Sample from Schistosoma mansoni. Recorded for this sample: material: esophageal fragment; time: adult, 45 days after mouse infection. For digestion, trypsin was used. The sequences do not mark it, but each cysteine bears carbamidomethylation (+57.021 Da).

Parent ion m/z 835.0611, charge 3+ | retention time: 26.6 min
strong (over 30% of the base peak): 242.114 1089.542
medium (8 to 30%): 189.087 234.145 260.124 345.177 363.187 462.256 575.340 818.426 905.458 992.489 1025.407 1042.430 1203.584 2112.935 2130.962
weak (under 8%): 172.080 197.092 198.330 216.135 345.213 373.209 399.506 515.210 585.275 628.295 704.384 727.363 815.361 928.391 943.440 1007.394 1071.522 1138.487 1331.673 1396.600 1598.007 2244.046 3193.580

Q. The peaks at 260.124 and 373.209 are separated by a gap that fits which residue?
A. The difference is 113.085, which corresponds to leucine or isoleucine (L/I), residue mass 113.084.

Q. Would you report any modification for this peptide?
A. Negative.

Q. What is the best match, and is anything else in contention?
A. STAINDNNNNNKNPSSNELVESK, very high

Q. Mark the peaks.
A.
b2 189.09
y2-H2O 216.14
y2 234.15
b3-H2O 242.11
b3 260.12
y3-H2O 345.18
a4 345.21
y3 363.19
b4 373.21
y4 462.26
internal-PSSNE 515.21
y5 575.34
internal-PSSNEL 628.30
y6 704.38
y7 818.43
y8 905.46
y9 992.49
y10-H2O 1071.52
y10 1089.54
y11 1203.58
y12 1331.67
y19 2130.96
y20 2244.05

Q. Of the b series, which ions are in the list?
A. b2, b3 and b4.

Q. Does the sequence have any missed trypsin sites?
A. The count is 1, after K12.